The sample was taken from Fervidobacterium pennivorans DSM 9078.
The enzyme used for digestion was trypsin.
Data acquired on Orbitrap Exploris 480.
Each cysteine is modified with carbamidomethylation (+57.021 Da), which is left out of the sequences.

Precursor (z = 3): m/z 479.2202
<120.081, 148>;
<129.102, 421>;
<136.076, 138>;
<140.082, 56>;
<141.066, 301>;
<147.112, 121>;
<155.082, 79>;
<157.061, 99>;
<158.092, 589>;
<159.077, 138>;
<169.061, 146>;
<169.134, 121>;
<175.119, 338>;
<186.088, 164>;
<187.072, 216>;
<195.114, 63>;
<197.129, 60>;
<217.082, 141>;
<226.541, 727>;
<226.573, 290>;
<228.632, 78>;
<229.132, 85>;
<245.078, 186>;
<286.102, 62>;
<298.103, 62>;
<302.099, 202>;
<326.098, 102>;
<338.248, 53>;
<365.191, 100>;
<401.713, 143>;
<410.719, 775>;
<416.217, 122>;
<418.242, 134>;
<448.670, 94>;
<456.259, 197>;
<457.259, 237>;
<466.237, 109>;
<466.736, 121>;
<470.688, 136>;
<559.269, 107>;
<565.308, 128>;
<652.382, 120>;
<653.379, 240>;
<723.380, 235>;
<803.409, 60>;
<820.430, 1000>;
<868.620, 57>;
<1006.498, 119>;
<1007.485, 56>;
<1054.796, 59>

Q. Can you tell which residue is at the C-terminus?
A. Arginine (R)

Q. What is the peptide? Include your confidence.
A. {"NADEGEPGTFKDR": 0.99}

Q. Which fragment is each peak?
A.
| m/z | ion |
|---|---|
| 120.081 | immonium F |
| 141.066 | internal GT-18 |
| 155.082 | internal PG |
| 158.092 | a(2) |
| 159.077 | internal GT |
| 169.061 | b(2)-17 |
| 175.119 | y(1) |
| 186.088 | b(2) |
| 187.072 | internal AD |
| 217.082 | internal DE-28 |
| 245.078 | internal DE |
| 302.099 | internal DEG |
| 401.713 | y(7)-18^2 |
| 410.719 | y(7)^2 |
| 418.242 | y(3) |
| 466.237 | y(8)-18^2 |
| 466.736 | y(8)-18^2 M+1 |
| 559.269 | y(10)-18^2 |
| 565.308 | y(4) |
| 723.380 | y(6) |
| 803.409 | y(7)-17 |
| 820.430 | y(7) |
| 1006.498 | y(9) |

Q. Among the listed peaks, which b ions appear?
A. b2.

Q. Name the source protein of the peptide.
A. NADH:ubiquinone oxidoreductase, NADH-binding (51 kD) subunit (Ferpe_1116, H9UCH4), residues 184 to 196.

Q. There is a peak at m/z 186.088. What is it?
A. Assignment for m/z 186.088: b(2), i.e. the first 2 residues (NA), charge 1+.

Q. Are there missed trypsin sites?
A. The missed-cleavage count is 1, with no cut after K11.